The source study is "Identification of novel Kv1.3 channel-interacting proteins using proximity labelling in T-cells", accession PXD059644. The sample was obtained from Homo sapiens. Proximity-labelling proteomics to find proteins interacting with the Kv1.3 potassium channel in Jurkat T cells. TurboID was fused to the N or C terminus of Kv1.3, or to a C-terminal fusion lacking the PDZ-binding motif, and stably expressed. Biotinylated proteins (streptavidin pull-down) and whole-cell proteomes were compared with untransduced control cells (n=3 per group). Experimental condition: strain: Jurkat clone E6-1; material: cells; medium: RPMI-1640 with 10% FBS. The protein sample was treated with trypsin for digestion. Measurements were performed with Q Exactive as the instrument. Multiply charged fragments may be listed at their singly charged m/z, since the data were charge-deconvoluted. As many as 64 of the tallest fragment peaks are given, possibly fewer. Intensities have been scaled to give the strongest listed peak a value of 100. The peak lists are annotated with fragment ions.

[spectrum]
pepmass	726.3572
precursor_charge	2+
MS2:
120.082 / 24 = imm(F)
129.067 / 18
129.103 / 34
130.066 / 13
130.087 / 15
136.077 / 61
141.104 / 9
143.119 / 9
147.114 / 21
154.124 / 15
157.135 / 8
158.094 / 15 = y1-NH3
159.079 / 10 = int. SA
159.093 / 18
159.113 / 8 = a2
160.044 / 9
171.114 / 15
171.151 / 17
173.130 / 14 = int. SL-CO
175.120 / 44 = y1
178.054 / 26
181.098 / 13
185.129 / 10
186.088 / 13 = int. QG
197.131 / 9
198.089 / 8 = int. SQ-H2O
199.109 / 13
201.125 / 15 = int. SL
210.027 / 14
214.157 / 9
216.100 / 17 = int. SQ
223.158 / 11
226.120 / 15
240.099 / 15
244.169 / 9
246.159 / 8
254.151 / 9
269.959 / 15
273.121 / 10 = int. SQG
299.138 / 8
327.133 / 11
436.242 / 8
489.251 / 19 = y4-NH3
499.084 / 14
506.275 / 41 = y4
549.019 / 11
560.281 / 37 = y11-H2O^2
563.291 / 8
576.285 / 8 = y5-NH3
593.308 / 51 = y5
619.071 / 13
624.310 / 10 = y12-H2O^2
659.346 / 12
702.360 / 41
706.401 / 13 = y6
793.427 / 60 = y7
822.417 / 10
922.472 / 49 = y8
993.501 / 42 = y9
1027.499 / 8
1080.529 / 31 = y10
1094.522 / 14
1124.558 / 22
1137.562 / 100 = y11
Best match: VSQGSAESLSPSFR
Probability correct: 99%
Alternatives: none found
Monoisotopic mass: 1450.7052 Da
Bond coverage: 9 of 13
Protein match: Inactive tyrosine-protein kinase PRAG1 (PRAG1, Q86YV5)
Position in protein: 736-749
Taxon: Homo sapiens
Measured neutral mass: 1450.700 Da